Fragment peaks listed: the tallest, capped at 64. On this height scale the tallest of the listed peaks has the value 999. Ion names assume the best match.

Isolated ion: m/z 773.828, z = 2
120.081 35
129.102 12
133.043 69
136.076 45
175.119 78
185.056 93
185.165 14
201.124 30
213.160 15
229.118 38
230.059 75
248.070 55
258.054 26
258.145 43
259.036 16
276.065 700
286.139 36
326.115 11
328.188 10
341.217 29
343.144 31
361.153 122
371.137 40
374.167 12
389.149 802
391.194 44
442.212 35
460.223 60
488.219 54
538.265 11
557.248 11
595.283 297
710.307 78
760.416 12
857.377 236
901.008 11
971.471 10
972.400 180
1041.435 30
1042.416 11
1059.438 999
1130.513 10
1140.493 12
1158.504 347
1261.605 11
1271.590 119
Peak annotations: 175.119 is y1, 391.194 is y3, 538.265 is y4, 595.283 is y5, 710.307 is y6, 857.377 is y7, 972.400 is y8, 1059.438 is y9, 1158.504 is y10, 1271.590 is y11, 276.065 is b2, 389.149 is b3, 488.219 is b4, 374.167 is y3-NH3, 1041.435 is y9-H2O, 1042.416 is y9-NH3, 1140.493 is y10-H2O, 258.054 is b2-H2O, 371.137 is b3-H2O, 133.043 is a1, 248.070 is a2, 361.153 is a3, 460.223 is a4, 185.165 is int LV-CO, 201.124 is int DL-CO, 213.160 is int LV, 229.118 is int DL, 328.188 is int DLV, 120.081 is imm(F)
ID: C(cam)DLVSDFDGFSER (99%)
Modifications: carbamidomethylation on C1 | Molecular formula: C65H95N17O25S | Matched intensity: 90% | Backbone bonds with an ion: 10 of 12 | Protein's organism: Homo sapiens | Neutral mass: 1545.641 Da | Order not shown by the fragments: C1-D2, S11-E12

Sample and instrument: The origin of the sample is Homo sapiens. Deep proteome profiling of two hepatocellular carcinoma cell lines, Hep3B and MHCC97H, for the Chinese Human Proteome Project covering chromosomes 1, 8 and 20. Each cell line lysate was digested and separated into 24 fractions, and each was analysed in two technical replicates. Sample details: run type: fraction series; strain: Hep3B; material: cells; health: hepatocellular carcinoma; method: Q Exactive, data-dependent LC-MS/MS; fraction: fraction 23. These are HCD spectra.